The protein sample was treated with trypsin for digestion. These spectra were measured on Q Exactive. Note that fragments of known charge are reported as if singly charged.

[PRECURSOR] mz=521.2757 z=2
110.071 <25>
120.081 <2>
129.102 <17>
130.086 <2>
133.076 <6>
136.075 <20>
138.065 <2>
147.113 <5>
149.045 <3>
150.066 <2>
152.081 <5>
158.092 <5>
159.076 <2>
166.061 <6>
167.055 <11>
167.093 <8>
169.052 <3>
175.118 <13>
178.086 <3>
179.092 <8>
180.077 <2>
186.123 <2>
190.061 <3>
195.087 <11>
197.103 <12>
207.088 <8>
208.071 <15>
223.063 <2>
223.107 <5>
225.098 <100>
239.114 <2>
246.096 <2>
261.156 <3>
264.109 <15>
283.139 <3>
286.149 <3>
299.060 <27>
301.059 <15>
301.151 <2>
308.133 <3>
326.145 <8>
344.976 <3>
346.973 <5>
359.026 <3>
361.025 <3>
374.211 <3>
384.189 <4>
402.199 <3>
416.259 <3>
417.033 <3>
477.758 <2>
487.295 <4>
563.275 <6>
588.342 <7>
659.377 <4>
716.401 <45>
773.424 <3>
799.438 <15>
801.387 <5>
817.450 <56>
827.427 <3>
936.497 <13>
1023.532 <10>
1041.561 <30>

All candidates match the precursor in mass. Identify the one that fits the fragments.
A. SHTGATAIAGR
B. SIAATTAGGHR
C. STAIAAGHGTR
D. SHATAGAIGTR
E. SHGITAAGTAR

Chosen: A (SHTGATAIAGR). Matched ions (b and y): 10 for A, 2 for B, 2 for C, 4 for D and 4 for E.

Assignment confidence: 0.99
Annotated peaks:
mz,ion
110.071,H immonium
158.092,y1-NH3
159.076,internal TG
175.118,y1
197.103,a2
207.088,b2-H2O
225.098,b2
239.114,internal HT
286.149,y3-NH3
301.151,internal GATA
308.133,b3-H2O
326.145,b3
416.259,y4
477.758,y10²⁺
487.295,y5
588.342,y6
659.377,y7
716.401,y8
799.438,y9-H2O
817.450,y9
936.497,y10-H2O